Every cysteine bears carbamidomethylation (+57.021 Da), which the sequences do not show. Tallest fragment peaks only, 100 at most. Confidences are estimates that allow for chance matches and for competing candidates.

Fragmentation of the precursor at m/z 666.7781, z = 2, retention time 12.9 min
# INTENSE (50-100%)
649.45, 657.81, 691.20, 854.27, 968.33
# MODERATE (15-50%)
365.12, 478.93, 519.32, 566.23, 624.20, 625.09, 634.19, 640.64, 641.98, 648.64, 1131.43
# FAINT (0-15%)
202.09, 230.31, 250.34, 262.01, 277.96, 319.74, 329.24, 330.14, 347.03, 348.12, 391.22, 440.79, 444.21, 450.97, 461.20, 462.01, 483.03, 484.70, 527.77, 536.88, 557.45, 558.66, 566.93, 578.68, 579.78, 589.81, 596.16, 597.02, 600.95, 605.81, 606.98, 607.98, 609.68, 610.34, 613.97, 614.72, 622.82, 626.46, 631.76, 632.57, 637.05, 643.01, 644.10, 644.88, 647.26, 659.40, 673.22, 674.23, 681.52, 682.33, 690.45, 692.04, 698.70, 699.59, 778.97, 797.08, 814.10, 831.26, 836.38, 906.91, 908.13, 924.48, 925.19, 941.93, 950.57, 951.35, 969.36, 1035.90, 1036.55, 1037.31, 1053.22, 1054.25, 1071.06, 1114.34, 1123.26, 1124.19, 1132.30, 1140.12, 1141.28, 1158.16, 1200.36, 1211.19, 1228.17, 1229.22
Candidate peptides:
1. NSYNYGDQESR (secure)
PTMs: none; Formula: C54H77N17O23; Theoretical neutral mass: 1331.5378 Da; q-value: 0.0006; Protein match: Aldehyde-alcohol dehydrogenase (C8U37_1337, A0A2T5I843); Residues: 696-706; Protein's organism: Trichococcus patagoniensis; Residues whose order the peaks leave open: none
Peaks accounted for: {"y2": 262.01, "y3": 391.22, "y4": 519.32, "y5": 634.19, "y6": 691.20, "y7": 854.27, "y8": 968.33, "y8 2+": 484.70, "y9": 1131.43, "y9 2+": 566.23, "y10 2+": 609.68, "b2": 202.09, "b3": 365.12, "b4": 478.93, "b5": 641.98, "b7": 814.10, "b10": 1158.16, "y6-H2O": 673.22, "y8-NH3": 951.35, "y9-NH3": 1114.34, "b3-H2O": 347.03, "b4-H2O": 461.20, "b5-H2O": 624.20, "b5-NH3": 625.09, "b7-NH3": 797.08, "b8-NH3": 925.19, "b9-H2O": 1053.22, "b9-NH3": 1054.25, "b10-NH3": 1141.28, "prec-H2O 2+": 657.81, "b5 iso1": 643.01, "y6 iso1": 692.04, "y8 iso1": 969.36, "y9 iso1": 1132.30}

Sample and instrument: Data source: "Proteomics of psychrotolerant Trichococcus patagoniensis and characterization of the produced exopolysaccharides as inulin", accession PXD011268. The sample was prepared from Trichococcus patagoniensis. Sample details: strain: DSM 18806T; material: cells; treatment: growth at 30 °C; extract: French press lysate, in-gel tryptic digest; fraction: gel slice a. Proteins were subjected to digestion with trypsin. MS instrument: LTQ Orbitrap | fragmentation: CID. Expect fragment mass errors of up to 0.5 m/z.